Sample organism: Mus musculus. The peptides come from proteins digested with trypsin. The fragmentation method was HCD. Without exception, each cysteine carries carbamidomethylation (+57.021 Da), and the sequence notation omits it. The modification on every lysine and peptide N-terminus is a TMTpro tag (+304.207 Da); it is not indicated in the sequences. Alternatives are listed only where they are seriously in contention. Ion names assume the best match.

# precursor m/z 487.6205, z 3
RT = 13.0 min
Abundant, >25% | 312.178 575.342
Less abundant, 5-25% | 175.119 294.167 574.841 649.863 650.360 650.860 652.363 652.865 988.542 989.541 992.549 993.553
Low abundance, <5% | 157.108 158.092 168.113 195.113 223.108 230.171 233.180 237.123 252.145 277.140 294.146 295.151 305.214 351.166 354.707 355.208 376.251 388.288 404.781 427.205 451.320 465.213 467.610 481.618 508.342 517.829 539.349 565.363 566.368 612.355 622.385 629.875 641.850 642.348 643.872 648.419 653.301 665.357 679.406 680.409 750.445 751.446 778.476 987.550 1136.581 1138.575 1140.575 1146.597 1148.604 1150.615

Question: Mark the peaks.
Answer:
y1+	175.119
y2+	312.178
y3+	427.205
y5+	653.301
b1+	376.251
b2++	404.781
b4++	517.829
b5++	575.342
b6++	643.872
y1-H2O+	157.108
y1-NH3+	158.092
y2-H2O+	294.167
y2-NH3+	295.151
prec-H2O+++	481.618
intact tag	305.214

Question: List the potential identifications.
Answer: AKPEDHR, 0.90

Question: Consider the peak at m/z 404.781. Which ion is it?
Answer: For m/z 404.781, the assignment is b2++: the first 2 residues (AK), charge 2+.

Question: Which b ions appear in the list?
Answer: b1, b2, b4, b5 and b6.